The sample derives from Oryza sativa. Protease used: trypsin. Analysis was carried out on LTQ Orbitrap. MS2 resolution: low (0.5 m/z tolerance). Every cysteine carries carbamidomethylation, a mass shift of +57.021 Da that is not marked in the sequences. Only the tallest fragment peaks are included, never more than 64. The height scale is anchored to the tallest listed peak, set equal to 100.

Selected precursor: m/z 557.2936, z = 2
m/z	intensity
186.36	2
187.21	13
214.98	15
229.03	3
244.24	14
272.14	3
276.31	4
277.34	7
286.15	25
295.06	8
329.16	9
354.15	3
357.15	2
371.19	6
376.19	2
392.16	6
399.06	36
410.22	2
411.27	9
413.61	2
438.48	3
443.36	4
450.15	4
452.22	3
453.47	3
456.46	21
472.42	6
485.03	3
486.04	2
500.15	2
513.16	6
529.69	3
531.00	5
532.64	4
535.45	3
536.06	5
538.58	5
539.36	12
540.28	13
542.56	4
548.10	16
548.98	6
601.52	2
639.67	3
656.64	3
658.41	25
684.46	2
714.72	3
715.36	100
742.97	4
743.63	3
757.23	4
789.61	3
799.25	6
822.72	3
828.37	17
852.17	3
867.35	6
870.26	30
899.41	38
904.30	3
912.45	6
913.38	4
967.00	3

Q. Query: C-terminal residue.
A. Residue: lysine (K).

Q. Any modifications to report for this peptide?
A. Nope.

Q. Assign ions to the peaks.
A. 244.24 y2 +PK | 357.15 y3 +L | 658.41 y6 +GDE | 715.36 y7 +G | 828.37 y8 +L | 899.41 y9 +A | 214.98 b2 +DV | 286.15 b3 +A | 399.06 b4 +L | 513.16 b6 +GG | 757.23 b8 +DE | 870.26 b9 +L | 187.21 a2 | 371.19 a4 | 548.10 precursor-H2O^2

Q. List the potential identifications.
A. DVALGGDELPK
Assignment confidence: very strong, 99%

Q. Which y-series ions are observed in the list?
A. y2, y3, y6, y7, y8 and y9.

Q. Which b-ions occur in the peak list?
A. b2, b3, b4, b6, b8 and b9.